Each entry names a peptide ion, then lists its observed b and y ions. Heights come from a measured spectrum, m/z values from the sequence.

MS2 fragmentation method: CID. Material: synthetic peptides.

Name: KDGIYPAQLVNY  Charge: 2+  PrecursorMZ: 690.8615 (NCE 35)
mass:244.1292 intensity:5 ion:b2
mass:296.1241 intensity:35 ion:y2
mass:301.1506 intensity:1 ion:b3
mass:395.1925 intensity:6 ion:y3
mass:414.2347 intensity:23 ion:b4
mass:437.2269 intensity:1 ion:b8^2
mass:493.7689 intensity:5 ion:b9^2
mass:508.2766 intensity:8 ion:y4
mass:543.3031 intensity:9 ion:b10^2
mass:577.2980 intensity:98 ion:b5
mass:600.3246 intensity:31 ion:b11^2
mass:636.3351 intensity:6 ion:y5
mass:674.3508 intensity:6 ion:b6
mass:707.3723 intensity:2 ion:y6
mass:745.3879 intensity:9 ion:b7
mass:804.4250 intensity:88 ion:y7
mass:873.4465 intensity:18 ion:b8
mass:967.4883 intensity:28 ion:y8
mass:986.5306 intensity:21 ion:b9
mass:1080.5724 intensity:1 ion:y9
mass:1085.5990 intensity:100 ion:b10
mass:1137.5939 intensity:2 ion:y10
mass:1199.6418 intensity:2 ion:b11
mass:1252.6208 intensity:1 ion:y11

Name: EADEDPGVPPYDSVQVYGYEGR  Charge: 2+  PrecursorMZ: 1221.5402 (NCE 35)
mass:361.1830 intensity:1 ion:y3
mass:445.1565 intensity:1 ion:b4
mass:524.2463 intensity:1 ion:y4
mass:560.1835 intensity:1 ion:b5
mass:581.2678 intensity:3 ion:y5
mass:636.7964 intensity:1 ion:y11^2
mass:657.2362 intensity:1 ion:b6
mass:714.2577 intensity:1 ion:b7
mass:718.3281 intensity:1 ion:y12^2
mass:744.3311 intensity:5 ion:y6
mass:766.8544 intensity:1 ion:y13^2
mass:813.3261 intensity:47 ion:b8
mass:815.3808 intensity:10 ion:y14^2
mass:843.3995 intensity:3 ion:y7
mass:864.9150 intensity:1 ion:y15^2
mass:893.4258 intensity:1 ion:y16^2
mass:910.3788 intensity:1 ion:b9
mass:941.9521 intensity:26 ion:y17^2
mass:971.4581 intensity:3 ion:y8
mass:999.4656 intensity:1 ion:y18^2
mass:1007.4316 intensity:1 ion:b10
mass:1063.9869 intensity:1 ion:y19^2
mass:1070.5265 intensity:1 ion:y9
mass:1121.5004 intensity:1 ion:y20^2
mass:1157.0189 intensity:1 ion:y21^2
mass:1157.5586 intensity:5 ion:y10
mass:1170.4950 intensity:1 ion:b11
mass:1272.5854 intensity:2 ion:y11
mass:1285.5219 intensity:1 ion:b12
mass:1372.5540 intensity:1 ion:b13
mass:1435.6488 intensity:1 ion:y12
mass:1471.6223 intensity:2 ion:b14
mass:1532.7015 intensity:2 ion:y13
mass:1599.6809 intensity:1 ion:b15
mass:1629.7544 intensity:100 ion:y14
mass:1698.7494 intensity:3 ion:b16
mass:1728.8228 intensity:1 ion:y15
mass:1785.8442 intensity:1 ion:y16
mass:1861.8126 intensity:2 ion:b17
mass:1882.8970 intensity:3 ion:y17
mass:1918.8341 intensity:1 ion:b18
mass:1997.9240 intensity:1 ion:y18

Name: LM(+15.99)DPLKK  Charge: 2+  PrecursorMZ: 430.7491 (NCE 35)
mass:147.1128 intensity:12 ion:y1
mass:243.1759 intensity:1 ion:y4^2
mass:261.1267 intensity:15 ion:b2
mass:275.2078 intensity:7 ion:y2
mass:374.2071 intensity:21 ion:y6^2
mass:376.1537 intensity:72 ion:b3
mass:388.2918 intensity:5 ion:y3
mass:473.2065 intensity:1 ion:b4
mass:485.3446 intensity:100 ion:y4
mass:586.2905 intensity:17 ion:b5
mass:600.3715 intensity:75 ion:y5
mass:714.3855 intensity:16 ion:b6
mass:747.4069 intensity:12 ion:y6

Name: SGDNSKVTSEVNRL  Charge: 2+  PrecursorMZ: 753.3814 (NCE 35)
mass:260.0877 intensity:2 ion:b3
mass:288.2030 intensity:2 ion:y2
mass:344.6667 intensity:1 ion:b7^2
mass:374.1306 intensity:3 ion:b4
mass:395.1905 intensity:1 ion:b8^2
mass:402.2459 intensity:7 ion:y3
mass:459.2562 intensity:1 ion:y8^2
mass:461.1627 intensity:9 ion:b5
mass:501.3144 intensity:18 ion:y4
mass:503.2278 intensity:1 ion:b10^2
mass:523.3036 intensity:5 ion:y9^2
mass:566.8196 intensity:2 ion:y10^2
mass:589.2576 intensity:10 ion:b6
mass:623.8411 intensity:30 ion:y11^2
mass:630.3569 intensity:13 ion:y5
mass:681.3546 intensity:9 ion:y12^2
mass:688.3260 intensity:66 ion:b7
mass:709.8654 intensity:6 ion:y13^2
mass:717.3890 intensity:33 ion:y6
mass:789.3737 intensity:8 ion:b8
mass:818.4366 intensity:100 ion:y7
mass:876.4058 intensity:3 ion:b9
mass:917.5051 intensity:77 ion:y8
mass:1005.4484 intensity:6 ion:b10
mass:1045.6000 intensity:18 ion:y9
mass:1104.5167 intensity:4 ion:b11
mass:1132.6321 intensity:8 ion:y10
mass:1218.5597 intensity:2 ion:b12
mass:1246.6750 intensity:1 ion:y11
mass:1361.7019 intensity:1 ion:y12

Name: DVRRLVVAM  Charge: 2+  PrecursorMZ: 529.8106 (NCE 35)
mass:150.0583 intensity:1 ion:y1
mass:215.1026 intensity:1 ion:b2
mass:221.0954 intensity:1 ion:y2
mass:264.1561 intensity:1 ion:b4^2
mass:320.1638 intensity:1 ion:y3
mass:320.6981 intensity:1 ion:b5^2
mass:370.2323 intensity:2 ion:b6^2
mass:371.2037 intensity:1 ion:b3
mass:419.7665 intensity:3 ion:b7^2
mass:422.7629 intensity:2 ion:y7^2
mass:455.2851 intensity:3 ion:b8^2
mass:472.2971 intensity:100 ion:y8^2
mass:532.3163 intensity:1 ion:y5
mass:640.3889 intensity:1 ion:b5
mass:688.4174 intensity:1 ion:y6
mass:739.4573 intensity:1 ion:b6
mass:838.5258 intensity:1 ion:b7
mass:844.5186 intensity:1 ion:y7
mass:909.5629 intensity:1 ion:b8

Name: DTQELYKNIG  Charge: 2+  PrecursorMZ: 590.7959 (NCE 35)
mass:189.1234 intensity:3 ion:y2
mass:217.0819 intensity:2 ion:b2
mass:303.1663 intensity:2 ion:y3
mass:345.1405 intensity:2 ion:b3
mass:354.2080 intensity:1 ion:y6^2
mass:431.2613 intensity:15 ion:y4
mass:439.7163 intensity:2 ion:b7^2
mass:474.1831 intensity:13 ion:b4
mass:482.7585 intensity:9 ion:y8^2
mass:496.7378 intensity:28 ion:b8^2
mass:533.2824 intensity:10 ion:y9^2
mass:553.2798 intensity:100 ion:b9^2
mass:587.2672 intensity:1 ion:b5
mass:594.3246 intensity:6 ion:y5
mass:707.4086 intensity:8 ion:y6
mass:750.3304 intensity:18 ion:b6
mass:836.4512 intensity:6 ion:y7
mass:878.4254 intensity:12 ion:b7
mass:964.5098 intensity:1 ion:y8
mass:992.4683 intensity:41 ion:b8
mass:1065.5575 intensity:1 ion:y9
mass:1105.5524 intensity:1 ion:b9

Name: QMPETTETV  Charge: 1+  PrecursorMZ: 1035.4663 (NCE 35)
mass:348.1765 intensity:1 ion:y3
mass:357.1591 intensity:1 ion:b3
mass:449.2242 intensity:1 ion:y4
mass:486.2017 intensity:2 ion:b4
mass:550.2719 intensity:5 ion:y5
mass:587.2494 intensity:4 ion:b5
mass:679.3145 intensity:1 ion:y6
mass:688.2971 intensity:5 ion:b6
mass:776.3672 intensity:100 ion:y7
mass:817.3397 intensity:18 ion:b7
mass:907.4077 intensity:2 ion:y8
mass:918.3873 intensity:20 ion:b8

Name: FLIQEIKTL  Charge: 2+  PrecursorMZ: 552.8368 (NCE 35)
mass:233.1496 intensity:100 ion:y2
mass:237.6679 intensity:1 ion:y4^2
mass:261.1598 intensity:61 ion:b2
mass:302.1892 intensity:1 ion:y5^2
mass:361.2445 intensity:48 ion:y3
mass:366.2185 intensity:2 ion:y6^2
mass:374.2438 intensity:23 ion:b3
mass:422.7606 intensity:45 ion:y7^2
mass:436.7657 intensity:7 ion:b7^2
mass:474.3286 intensity:31 ion:y4
mass:487.2895 intensity:53 ion:b8^2
mass:502.3024 intensity:13 ion:b4
mass:603.3712 intensity:32 ion:y5
mass:631.3450 intensity:27 ion:b5
mass:731.4298 intensity:57 ion:y6
mass:744.4291 intensity:90 ion:b6
mass:844.5139 intensity:72 ion:y7
mass:872.5240 intensity:72 ion:b7
mass:957.5979 intensity:4 ion:y8
mass:973.5717 intensity:43 ion:b8

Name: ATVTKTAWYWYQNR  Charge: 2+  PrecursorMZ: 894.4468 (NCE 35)
mass:272.1605 intensity:1 ion:b3
mass:289.1619 intensity:2 ion:y2
mass:337.1976 intensity:1 ion:b7^2
mass:373.2082 intensity:12 ion:b4
mass:417.2205 intensity:9 ion:y3
mass:430.2372 intensity:1 ion:b8^2
mass:501.3031 intensity:10 ion:b5
mass:558.2565 intensity:1 ion:y7^2
mass:580.2838 intensity:35 ion:y4
mass:602.3508 intensity:18 ion:b6
mass:604.8086 intensity:1 ion:b10^2
mass:644.2989 intensity:1 ion:y9^2
mass:673.3879 intensity:16 ion:b7
mass:708.3464 intensity:17 ion:y10^2
mass:750.3695 intensity:6 ion:b12^2
mass:766.3631 intensity:49 ion:y5
mass:807.3910 intensity:1 ion:b13^2
mass:808.4044 intensity:15 ion:y12^2
mass:859.4672 intensity:28 ion:b8
mass:929.4265 intensity:65 ion:y6
mass:1022.5306 intensity:17 ion:b9
mass:1115.5057 intensity:76 ion:y7
mass:1186.5428 intensity:62 ion:y8
mass:1208.6099 intensity:13 ion:b10
mass:1287.5906 intensity:100 ion:y9
mass:1371.6732 intensity:6 ion:b11
mass:1415.6855 intensity:13 ion:y10
mass:1499.7318 intensity:5 ion:b12
mass:1516.7332 intensity:5 ion:y11
mass:1613.7747 intensity:2 ion:b13
mass:1615.8016 intensity:1 ion:y12